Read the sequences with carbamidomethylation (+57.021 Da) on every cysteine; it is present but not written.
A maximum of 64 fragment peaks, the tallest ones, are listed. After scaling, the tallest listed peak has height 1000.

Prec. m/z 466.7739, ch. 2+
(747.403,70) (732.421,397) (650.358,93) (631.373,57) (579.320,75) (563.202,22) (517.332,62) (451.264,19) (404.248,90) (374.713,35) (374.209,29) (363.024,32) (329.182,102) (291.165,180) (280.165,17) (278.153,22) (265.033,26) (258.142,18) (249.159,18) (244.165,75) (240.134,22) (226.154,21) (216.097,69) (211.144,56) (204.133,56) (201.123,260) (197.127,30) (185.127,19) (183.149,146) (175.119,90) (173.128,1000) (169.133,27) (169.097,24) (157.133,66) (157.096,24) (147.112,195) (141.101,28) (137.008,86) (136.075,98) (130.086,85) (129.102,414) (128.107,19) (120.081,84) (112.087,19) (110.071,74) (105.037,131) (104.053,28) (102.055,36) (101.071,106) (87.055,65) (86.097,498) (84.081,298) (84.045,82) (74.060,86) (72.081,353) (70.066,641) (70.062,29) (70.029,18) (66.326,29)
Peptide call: TVTNLLSGK - very strong, 99%
Molecular formula: C40H73N11O14; Monoisotopic mass: 931.5338 Da; Error: -0.6 ppm; Explained intensity: 63%; Observed mass: 931.533 Da; Order not fixed by the main ion series: T1-V2
Fragment annotation: V immonium 72.081, a1 74.060, K-NH3 immonium 84.081, L/I immonium 86.097, N immonium 87.055, y1-H2O 129.102, y1-NH3 130.086, y1 147.112, a2 173.128, b2 201.123, y2 204.133, internal-TN 216.097, internal-LSG-H2O 240.134, internal-LSG 258.142, y3 291.165, internal-TNL 329.182, y4 404.248, y5 517.332, y6 631.373, y7 732.421

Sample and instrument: Species listed for the study: Macaca mulatta and Rattus norvegicus. Experimental condition: material: dorsolateral prefrontal cortex; time: 28.6 years of age; age group: aged; extract: heat-stable fraction, total lysate (unenriched). Enzyme used for proteolysis: trypsin. The spectra were recorded on Q Exactive.